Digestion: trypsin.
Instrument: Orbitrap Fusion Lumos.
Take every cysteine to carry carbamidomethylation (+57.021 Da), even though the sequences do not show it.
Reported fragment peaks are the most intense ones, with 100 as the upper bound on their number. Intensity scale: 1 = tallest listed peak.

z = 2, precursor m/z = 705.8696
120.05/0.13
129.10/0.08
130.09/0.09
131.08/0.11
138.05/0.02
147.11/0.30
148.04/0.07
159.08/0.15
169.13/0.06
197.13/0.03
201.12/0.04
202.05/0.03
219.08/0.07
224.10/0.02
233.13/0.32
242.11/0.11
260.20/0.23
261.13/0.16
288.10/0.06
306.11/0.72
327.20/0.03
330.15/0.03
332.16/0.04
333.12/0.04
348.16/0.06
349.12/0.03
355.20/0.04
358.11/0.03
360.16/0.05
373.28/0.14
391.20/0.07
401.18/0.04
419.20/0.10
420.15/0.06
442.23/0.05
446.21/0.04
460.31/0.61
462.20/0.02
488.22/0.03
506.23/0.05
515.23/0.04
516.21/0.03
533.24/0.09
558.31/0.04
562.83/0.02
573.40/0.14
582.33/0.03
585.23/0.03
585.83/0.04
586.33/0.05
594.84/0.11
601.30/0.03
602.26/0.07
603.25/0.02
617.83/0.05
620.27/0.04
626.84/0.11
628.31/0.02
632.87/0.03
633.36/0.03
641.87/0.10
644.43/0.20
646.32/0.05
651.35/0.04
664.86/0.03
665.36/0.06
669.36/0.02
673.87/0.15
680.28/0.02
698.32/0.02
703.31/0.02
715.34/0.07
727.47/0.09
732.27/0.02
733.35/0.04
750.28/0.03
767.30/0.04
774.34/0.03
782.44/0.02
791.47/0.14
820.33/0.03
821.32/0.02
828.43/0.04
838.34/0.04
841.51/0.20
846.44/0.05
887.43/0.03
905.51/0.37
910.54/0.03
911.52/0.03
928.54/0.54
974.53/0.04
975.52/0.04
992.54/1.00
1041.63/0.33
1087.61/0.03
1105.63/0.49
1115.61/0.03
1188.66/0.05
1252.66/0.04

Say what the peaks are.
| m/z | ion |
|---|---|
| 129.10 | y1-H2O |
| 130.09 | y1-NH3 |
| 131.08 | a2 |
| 147.11 | y1 |
| 159.08 | b2 |
| 201.12 | internal LS |
| 219.08 | internal AM[Oxidation] |
| 233.13 | internal M[Oxidation]L-CO |
| 242.11 | b3-CH4SO |
| 260.20 | y2 |
| 261.13 | internal M[Oxidation]L |
| 288.10 | b3-H2O |
| 306.11 | b3 |
| 330.15 | internal M[Oxidation]LS-H2O |
| 332.16 | internal AM[Oxidation]L |
| 333.12 | internal NM[Oxidation]A |
| 348.16 | internal M[Oxidation]LS |
| 349.12 | internal SNM[Oxidation] |
| 355.20 | b4-CH4SO |
| 373.28 | y3 |
| 391.20 | a4 |
| 401.18 | b4-H2O |
| 419.20 | b4 |
| 420.15 | internal SNM[Oxidation]A |
| 442.23 | b5-CH4SO |
| 446.21 | internal NM[Oxidation]AI |
| 460.31 | y4 |
| 462.20 | internal M[Oxidation]LSN |
| 488.22 | b5-H2O |
| 506.23 | b5 |
| 573.40 | y5 |
| 594.84 | y11-CH4SO++ |
| 602.26 | b6-H2O |
| 603.25 | b6-NH3 |
| 617.83 | y11-H2O++ |
| 620.27 | b6 |
| 626.84 | y11++ |
| 644.43 | y6 |
| 673.87 | parent-CH4SO++ |
| 703.31 | b7-CH4SO |
| 727.47 | y7-CH4SO |
| 750.28 | b7-NH3 |
| 767.30 | b7 |
| 774.34 | b8-CH4SO |
| 791.47 | y7 |
| 820.33 | b8-H2O |
| 821.32 | b8-NH3 |
| 838.34 | b8 |
| 841.51 | y8-CH4SO |
| 887.43 | b9-CH4SO |
| 905.51 | y8 |
| 928.54 | y9-CH4SO |
| 974.53 | y9-H2O |
| 975.52 | y9-NH3 |
| 992.54 | y9 |
| 1041.63 | y10-CH4SO |
| 1087.61 | y10-H2O |
| 1105.63 | y10 |
| 1188.66 | y11-CH4SO |
| 1252.66 | y11 |

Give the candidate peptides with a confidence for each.
1. SAM[Oxidation]LSNM[Oxidation]AISLIK	99%

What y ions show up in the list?
y1, y2, y3, y4, y5, y6, y7, y8, y9, y10 and y11.